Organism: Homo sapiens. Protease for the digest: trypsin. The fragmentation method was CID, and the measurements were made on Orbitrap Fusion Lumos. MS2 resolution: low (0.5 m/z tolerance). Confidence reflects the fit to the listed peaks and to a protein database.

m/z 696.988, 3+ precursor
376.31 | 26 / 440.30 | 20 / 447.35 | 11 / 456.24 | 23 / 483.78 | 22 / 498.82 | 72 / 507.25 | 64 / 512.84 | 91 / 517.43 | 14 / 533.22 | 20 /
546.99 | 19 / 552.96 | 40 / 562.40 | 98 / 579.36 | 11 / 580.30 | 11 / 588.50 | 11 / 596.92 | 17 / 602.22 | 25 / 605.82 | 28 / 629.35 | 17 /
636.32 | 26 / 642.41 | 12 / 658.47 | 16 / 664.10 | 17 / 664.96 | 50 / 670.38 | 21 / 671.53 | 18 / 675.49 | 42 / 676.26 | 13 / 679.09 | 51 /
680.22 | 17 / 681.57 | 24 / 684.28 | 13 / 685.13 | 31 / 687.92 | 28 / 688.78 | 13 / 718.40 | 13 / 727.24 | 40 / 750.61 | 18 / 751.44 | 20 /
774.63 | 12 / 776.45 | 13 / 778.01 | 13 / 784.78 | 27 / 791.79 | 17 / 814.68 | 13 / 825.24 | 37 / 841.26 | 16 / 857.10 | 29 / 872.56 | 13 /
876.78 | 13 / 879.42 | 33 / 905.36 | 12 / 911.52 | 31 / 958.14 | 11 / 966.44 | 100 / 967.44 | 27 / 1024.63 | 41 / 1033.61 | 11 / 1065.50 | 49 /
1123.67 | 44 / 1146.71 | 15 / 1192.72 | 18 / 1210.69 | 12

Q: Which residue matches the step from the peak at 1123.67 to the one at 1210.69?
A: Observed difference: 87.02. Matching residue: serine (S). Residue mass: 87.03.

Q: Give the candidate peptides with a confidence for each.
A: (tmt)-WYQM(ox)GIVSWGEGC(cam)DR
Confidence: 0.99

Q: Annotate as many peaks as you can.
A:
ion	m/z
y7^2+	440.30
y8^2+	483.78
y4	507.25
y9^2+	533.22
b7^2+	562.40
b2	579.36
b8-H2O^2+	596.92
b8^2+	605.82
y5	636.32
b10-H2O^2+	718.40
b10^2+	727.24
y7	879.42
b5	911.52
b14^2+	958.14
y8	966.44
y8 isotope	967.44
b6	1024.63
y9	1065.50
b7	1123.67
b8-H2O	1192.72
b8	1210.69

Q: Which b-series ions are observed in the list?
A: b2, b5, b6, b7, b8, b10 and b14.